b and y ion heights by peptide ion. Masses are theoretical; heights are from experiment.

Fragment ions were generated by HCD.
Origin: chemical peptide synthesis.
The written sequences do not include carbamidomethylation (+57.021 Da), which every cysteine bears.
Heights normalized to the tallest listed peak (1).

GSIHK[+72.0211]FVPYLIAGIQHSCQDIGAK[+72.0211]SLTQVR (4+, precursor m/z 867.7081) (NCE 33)
MZ 175.119, int 0.36, id y_1+
MZ 199.111, int 0.06, id b_5+++
MZ 274.187, int 0.15, id y_2+
MZ 395.204, int 0.14, id b_4+
MZ 402.246, int 0.13, id y_3+
MZ 452.267, int 0.06, id y_7++
MZ 503.294, int 0.35, id y_4+
MZ 595.320, int 0.26, id b_5+
MZ 607.832, int 0.19, id b_10++
MZ 616.378, int 0.24, id y_5+
MZ 664.374, int 0.07, id b_11++
MZ 703.410, int 1.00, id y_6+
MZ 742.388, int 0.24, id b_6+
MZ 841.457, int 0.79, id b_7+
MZ 903.526, int 0.41, id y_7+
MZ 974.563, int 0.15, id y_8+
MZ 1031.584, int 0.84, id y_9+
MZ 1101.573, int 0.24, id b_9+
MZ 1137.601, int 0.09, id y_29+++
MZ 1144.668, int 0.07, id y_10+
MZ 1214.657, int 0.21, id b_10+

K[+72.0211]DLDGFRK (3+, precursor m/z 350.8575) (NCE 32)
MZ 147.113, int 1.00, id y_1+
MZ 225.645, int 0.05, id y_3++
MZ 254.156, int 0.27, id y_4++
MZ 303.214, int 0.04, id y_2+
MZ 311.669, int 0.04, id y_5++
MZ 316.150, int 0.13, id b_2+
MZ 368.211, int 0.10, id y_6++
MZ 425.725, int 0.16, id y_7++
MZ 429.234, int 0.04, id b_3+
MZ 450.282, int 0.01, id y_3+
MZ 507.304, int 0.12, id y_4+
MZ 544.261, int 0.01, id b_4+
MZ 601.283, int 0.01, id b_5+
MZ 622.331, int 0.13, id y_5+
MZ 748.351, int 0.01, id b_6+

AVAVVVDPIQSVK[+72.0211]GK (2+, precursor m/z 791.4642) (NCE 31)
MZ 147.113, int 0.11, id y_1+
MZ 171.113, int 0.53, id b_2+
MZ 204.134, int 0.09, id y_2+
MZ 242.150, int 1.00, id b_3+
MZ 341.218, int 0.80, id b_4+
MZ 404.250, int 0.22, id y_3+
MZ 416.250, int 0.01, id y_7++
MZ 440.287, int 0.37, id b_5+
MZ 464.777, int 0.06, id y_8++
MZ 503.319, int 0.04, id y_4+
MZ 522.290, int 0.02, id y_9++
MZ 539.355, int 0.05, id b_6+
MZ 571.824, int 0.01, id y_10++
MZ 590.351, int 0.13, id y_5+
MZ 621.359, int 0.01, id y_11++
MZ 654.382, int 0.01, id b_7+
MZ 718.409, int 0.12, id y_6+
MZ 718.411, int 0.12, id b_14++
MZ 751.435, int 0.01, id b_8+
MZ 831.493, int 0.02, id y_7+
MZ 864.519, int 0.01, id b_9+
MZ 928.546, int 0.58, id y_8+
MZ 992.578, int 0.01, id b_10+
MZ 1043.573, int 0.37, id y_9+
MZ 1079.609, int 0.01, id b_11+
MZ 1142.642, int 0.43, id y_10+
MZ 1178.678, int 0.01, id b_12+
MZ 1241.710, int 0.27, id y_11+
MZ 1340.778, int 0.03, id y_12+
MZ 1411.816, int 0.04, id y_13+